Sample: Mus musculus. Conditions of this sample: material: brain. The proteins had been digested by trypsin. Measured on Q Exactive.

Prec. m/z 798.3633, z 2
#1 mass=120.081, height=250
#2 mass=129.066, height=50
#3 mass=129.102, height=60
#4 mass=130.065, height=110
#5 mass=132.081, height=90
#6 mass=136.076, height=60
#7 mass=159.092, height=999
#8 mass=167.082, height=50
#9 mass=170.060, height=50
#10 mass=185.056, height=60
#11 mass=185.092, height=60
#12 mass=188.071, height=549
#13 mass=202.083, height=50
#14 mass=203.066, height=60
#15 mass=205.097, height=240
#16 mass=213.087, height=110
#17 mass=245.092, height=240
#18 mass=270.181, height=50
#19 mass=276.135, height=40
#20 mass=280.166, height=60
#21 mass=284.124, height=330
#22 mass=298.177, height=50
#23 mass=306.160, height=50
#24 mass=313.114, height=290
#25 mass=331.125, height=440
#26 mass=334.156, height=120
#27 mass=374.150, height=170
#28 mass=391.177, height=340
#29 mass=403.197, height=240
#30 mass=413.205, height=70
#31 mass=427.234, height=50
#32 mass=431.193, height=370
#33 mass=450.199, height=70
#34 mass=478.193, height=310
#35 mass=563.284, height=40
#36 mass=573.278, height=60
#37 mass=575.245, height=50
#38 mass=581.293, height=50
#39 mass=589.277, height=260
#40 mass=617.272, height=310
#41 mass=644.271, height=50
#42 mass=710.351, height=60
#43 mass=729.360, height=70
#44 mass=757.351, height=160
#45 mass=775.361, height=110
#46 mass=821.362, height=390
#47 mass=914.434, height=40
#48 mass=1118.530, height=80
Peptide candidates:
#1 DSQFPSIPDAFWW (0.99)
Modified residues: none
Molecular formula: C78H98N16O21
Precursor error: +1.8 ppm
Protein's organism: Mus musculus
Residues the ladder does not order: D1-S2, S6-I7, P8-F11
Interpreted peaks:
120.081,imm(F)
159.092,imm(W)
167.082,internal PS-H2O
185.056,b2-H2O
185.092,internal PS
203.066,b2
205.097,y1
213.087,internal PD
276.135,internal QF
280.166,internal PSI-H2O
284.124,internal PDA
298.177,internal PSI
306.160,internal FW-CO
313.114,b3-H2O
331.125,b3
334.156,internal FW
391.177,y2
413.205,internal SIPD
431.193,internal PDAF
450.199,a4
478.193,b4
575.245,b5
581.293,internal PSIPDA
617.272,internal PDAFW
644.271,b6-H2O
757.351,b7-H2O
775.361,b7
821.362,y6
1118.530,y9